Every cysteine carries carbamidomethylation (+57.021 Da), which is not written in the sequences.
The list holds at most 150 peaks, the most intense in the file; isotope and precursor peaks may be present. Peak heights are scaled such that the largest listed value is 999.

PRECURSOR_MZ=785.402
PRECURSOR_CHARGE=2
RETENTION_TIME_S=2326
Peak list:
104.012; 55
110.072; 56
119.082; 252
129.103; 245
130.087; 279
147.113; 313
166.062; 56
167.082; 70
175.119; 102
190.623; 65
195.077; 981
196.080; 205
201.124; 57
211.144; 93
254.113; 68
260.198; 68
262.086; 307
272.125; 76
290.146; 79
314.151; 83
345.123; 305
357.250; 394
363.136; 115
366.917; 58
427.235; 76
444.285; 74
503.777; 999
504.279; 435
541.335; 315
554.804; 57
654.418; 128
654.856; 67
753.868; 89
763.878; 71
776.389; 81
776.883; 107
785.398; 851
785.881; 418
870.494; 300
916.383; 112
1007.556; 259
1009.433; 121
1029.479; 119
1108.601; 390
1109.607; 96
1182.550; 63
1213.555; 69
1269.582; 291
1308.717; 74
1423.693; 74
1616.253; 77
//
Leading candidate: TCTVTHTDLPSPLK
Probability: 99%
Calculated mass: 1568.7868 Da
Explained intensity: 54%
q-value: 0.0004
Order not shown by the fragments: T1-C2, T7-D8
Assignments: {"110.072": "imm H", "129.103": "y1-H2O", "130.087": "y1-NH3", "147.113": "y1", "201.124": "internal TV", "211.144": "internal LP", "260.198": "y2", "262.086": "b2", "345.123": "b3-H2O", "357.250": "y3", "363.136": "b3", "427.235": "y8-NH3 2+", "444.285": "y4", "541.335": "y5", "554.804": "y10 2+", "654.418": "y6", "654.856": "y12 2+", "776.389": "precursor-H2O 2+", "776.883": "precursor-NH3 2+", "785.398": "precursor 2+", "870.494": "y8", "916.383": "b8", "1007.556": "y9", "1029.479": "b9", "1108.601": "y10", "1109.607": "y10 13C", "1213.555": "b11", "1308.717": "y12", "1423.693": "b13"}

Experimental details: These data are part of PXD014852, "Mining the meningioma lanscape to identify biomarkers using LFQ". Source species: Homo sapiens. Digestion of the proteins employed trypsin. Spectra were recorded on Q Exactive using HCD fragmentation.